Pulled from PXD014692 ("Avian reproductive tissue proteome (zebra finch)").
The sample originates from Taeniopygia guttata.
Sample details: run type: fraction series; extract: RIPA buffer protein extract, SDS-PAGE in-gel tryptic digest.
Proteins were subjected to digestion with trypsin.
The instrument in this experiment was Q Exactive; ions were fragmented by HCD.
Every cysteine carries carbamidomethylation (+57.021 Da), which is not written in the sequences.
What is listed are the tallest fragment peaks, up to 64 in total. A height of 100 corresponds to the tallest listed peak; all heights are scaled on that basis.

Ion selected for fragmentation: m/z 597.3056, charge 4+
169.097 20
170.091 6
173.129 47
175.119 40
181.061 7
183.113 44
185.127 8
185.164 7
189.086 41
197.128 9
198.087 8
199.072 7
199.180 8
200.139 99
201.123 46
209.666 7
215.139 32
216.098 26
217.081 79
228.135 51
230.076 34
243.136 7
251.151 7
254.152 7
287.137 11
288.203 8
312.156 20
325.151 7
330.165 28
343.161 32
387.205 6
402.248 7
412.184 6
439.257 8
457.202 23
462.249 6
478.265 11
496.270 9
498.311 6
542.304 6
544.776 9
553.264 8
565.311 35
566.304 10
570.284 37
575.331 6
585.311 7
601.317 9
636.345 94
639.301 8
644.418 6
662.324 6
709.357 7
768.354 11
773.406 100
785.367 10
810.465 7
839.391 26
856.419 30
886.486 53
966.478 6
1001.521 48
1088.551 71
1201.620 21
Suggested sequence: NLDNLSQALSELSN[Deamidated]LHAYNLR
Confidence: very strong
Matched intensity: 88% | Bonds covered: 17 of 20 | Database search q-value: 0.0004 | Precursor neutral mass: 2385.193 Da | Residues the ladder does not order: N1-L2, S6-Q7, S10-E11
Peak labels:
| m/z | ion |
|---|---|
| 175.119 | y1 |
| 288.203 | y2 |
| 402.248 | y3 |
| 565.311 | y4 |
| 636.345 | y5 |
| 773.406 | y6 |
| 387.205 | y6^2+ |
| 886.486 | y7 |
| 1001.521 | y8 |
| 1088.551 | y9 |
| 544.776 | y9^2+ |
| 1201.620 | y10 |
| 601.317 | y10^2+ |
| 709.357 | y12^2+ |
| 228.135 | b2 |
| 343.161 | b3 |
| 457.202 | b4 |
| 570.284 | b5 |
| 785.367 | b7 |
| 856.419 | b8 |
| 325.151 | b3-18 |
| 553.264 | b5-17 |
| 639.301 | b6-18 |
| 768.354 | b7-17 |
| 839.391 | b8-17 |
| 200.139 | a2 |
| 173.129 | LS-28 internal |
| 183.113 | LS-18 internal |
| 185.127 | AL internal |
| 189.086 | SE-28 internal |
| 198.087 | SQ-18 internal |
| 199.072 | SE-18 internal |
| 201.123 | LS internal |
| 215.139 | EL-28 internal |
| 216.098 | SQ internal |
| 217.081 | SE internal |
| 230.076 | DN internal |
| 243.136 | EL internal |
| 251.151 | LH internal |
| 287.137 | SQA internal |
| 312.156 | LSE-18 internal |
| 330.165 | LSE internal |